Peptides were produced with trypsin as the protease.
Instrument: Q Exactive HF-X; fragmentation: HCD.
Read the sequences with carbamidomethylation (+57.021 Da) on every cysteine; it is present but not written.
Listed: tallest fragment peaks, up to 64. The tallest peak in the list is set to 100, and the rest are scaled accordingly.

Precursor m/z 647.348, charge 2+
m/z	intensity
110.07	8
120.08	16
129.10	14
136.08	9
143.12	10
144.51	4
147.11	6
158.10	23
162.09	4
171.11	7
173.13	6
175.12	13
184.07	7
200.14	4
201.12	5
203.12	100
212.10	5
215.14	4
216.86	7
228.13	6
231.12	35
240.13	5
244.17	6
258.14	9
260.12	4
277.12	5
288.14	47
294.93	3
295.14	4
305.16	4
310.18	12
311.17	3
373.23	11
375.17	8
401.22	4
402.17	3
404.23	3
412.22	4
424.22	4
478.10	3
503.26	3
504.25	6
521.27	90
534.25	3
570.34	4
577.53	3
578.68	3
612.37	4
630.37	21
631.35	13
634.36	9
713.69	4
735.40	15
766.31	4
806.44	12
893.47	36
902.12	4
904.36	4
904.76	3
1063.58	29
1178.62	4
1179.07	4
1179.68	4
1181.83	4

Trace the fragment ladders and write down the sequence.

Neutral precursor mass: 1292.681 Da, from m/z 647.348 at charge 2+.

From the C-terminus, the y series, with water plus one proton (19.018) as its origin:
y1 147.11: +128.09 = K
y2 310.18: +163.07 = Y
y3 424.22: +114.04 = N
y4 521.27: +97.05 = P
y5 634.36: +113.09 = L/I
y6 735.40: +101.04 = T
y7 806.44: +71.04 = A
y8 893.47: +87.03 = S
y10 1063.58: +170.11 = a gap (could be A + V, or G + L/I, in either order)
Step from the final y ion to the whole peptide (MH+): 230.11 = a gap (could be E + T, or M + V, in either order)

In the b series, reading runs from the N-terminus and begins at a proton (1.007):
b2 231.12: +230.11 = a gap (could be M + V, in either order)
b3 288.14: +57.02 = G
b4 401.22: +113.08 = L/I

Partial sequence: [230.11 Da]GLSATLPNYK. I and L are not distinguished.

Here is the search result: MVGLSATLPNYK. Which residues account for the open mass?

Gap 230.11 -> MV (230.109)
The whole peptide comes to 1292.680 Da, against 1292.681 measured.

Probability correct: 0.99
Labelled peaks:
147.11,y1 +K
310.18,y2 +Y
424.22,y3 +N
521.27,y4 +P
634.36,y5 +L
735.40,y6 +T
806.44,y7 +A
893.47,y8 +S
1063.58,y10 +GL
231.12,b2 +MV
288.14,b3 +G
401.22,b4 +L
129.10,y1-H2O
503.26,y4-H2O
504.25,y4-NH3
203.12,a2
373.23,a4
143.12,GL-CO internal
171.11,GL internal
173.13,LS-CO internal
201.12,LS internal
212.10,PN internal
215.14,TL internal
240.13,GLS-H2O internal
258.14,GLS internal
260.12,SAT internal
375.17,PNY internal
136.08,imm Y